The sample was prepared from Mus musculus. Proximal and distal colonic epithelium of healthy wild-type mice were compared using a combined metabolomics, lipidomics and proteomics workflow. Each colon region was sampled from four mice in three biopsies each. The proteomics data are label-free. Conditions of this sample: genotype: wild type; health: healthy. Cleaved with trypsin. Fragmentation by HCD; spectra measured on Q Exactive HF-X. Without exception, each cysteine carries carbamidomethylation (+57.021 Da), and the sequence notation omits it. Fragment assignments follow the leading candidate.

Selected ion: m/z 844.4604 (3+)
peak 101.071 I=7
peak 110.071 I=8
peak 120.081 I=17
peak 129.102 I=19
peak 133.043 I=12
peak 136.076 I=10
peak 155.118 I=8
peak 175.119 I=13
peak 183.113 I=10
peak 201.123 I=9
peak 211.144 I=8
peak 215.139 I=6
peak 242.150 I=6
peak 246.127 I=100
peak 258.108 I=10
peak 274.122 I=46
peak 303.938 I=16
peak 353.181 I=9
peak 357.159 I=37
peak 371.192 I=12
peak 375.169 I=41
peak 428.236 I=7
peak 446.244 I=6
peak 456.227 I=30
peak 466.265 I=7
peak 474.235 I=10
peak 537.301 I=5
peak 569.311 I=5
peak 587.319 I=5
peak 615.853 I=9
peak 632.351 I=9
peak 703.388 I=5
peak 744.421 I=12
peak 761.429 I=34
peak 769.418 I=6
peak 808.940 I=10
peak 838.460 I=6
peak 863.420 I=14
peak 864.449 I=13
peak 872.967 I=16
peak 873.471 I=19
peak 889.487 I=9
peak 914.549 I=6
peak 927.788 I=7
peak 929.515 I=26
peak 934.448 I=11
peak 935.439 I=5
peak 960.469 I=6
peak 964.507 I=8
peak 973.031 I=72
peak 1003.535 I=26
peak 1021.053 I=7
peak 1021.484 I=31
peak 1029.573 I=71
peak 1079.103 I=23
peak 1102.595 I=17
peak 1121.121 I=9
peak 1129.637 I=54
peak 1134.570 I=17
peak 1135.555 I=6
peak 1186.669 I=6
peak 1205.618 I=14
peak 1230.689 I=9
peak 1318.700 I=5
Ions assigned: y1 = 175.119 | y7 = 761.429 | y8 = 889.487 | y9 = 1003.535 | y10 = 1102.595 | y11 = 1230.689 | y11(2+) = 615.853 | y14(2+) = 744.421 | y15(2+) = 808.940 | y16(2+) = 872.967 | y17(2+) = 929.515 | y18(2+) = 973.031 | y19(2+) = 1029.573 | y20(2+) = 1079.103 | y21(2+) = 1129.637 | b2 = 274.122 | b3 = 375.169 | b4 = 474.235 | b5 = 587.319 | y16-NH3(2+) = 864.449 | y18-NH3(2+) = 964.507 | y19-NH3(2+) = 1021.053 | y21-NH3(2+) = 1121.121 | b3-H2O = 357.159 | b4-H2O = 456.227 | b5-H2O = 569.311 | b7-H2O = 769.418 | a1 = 133.043 | a2 = 246.127 | a4 = 446.244 | precursor-H2O(3+) = 838.460 | int(TV-H2O) = 183.113 | int(TV) = 201.123 | int(LT) = 215.139 | int(LQ) = 242.150 | int(QE) = 258.108 | int(LQE-H2O) = 353.181 | int(LQE) = 371.192 | Imm-Q = 101.071 | Imm-F = 120.081 | y16(2+) M+1 = 873.471
Putative IDs:
* CLTVLSLQESGLKVNQPASFAIR	very strong
PTMs: only the fixed ones
Monoisotopic mass: 2530.3577 Da
Explained intensity: 78%
Protein: Filamin-B (Flnb, Q80X90)
Residues: 2289-2311
Organism: Mus musculus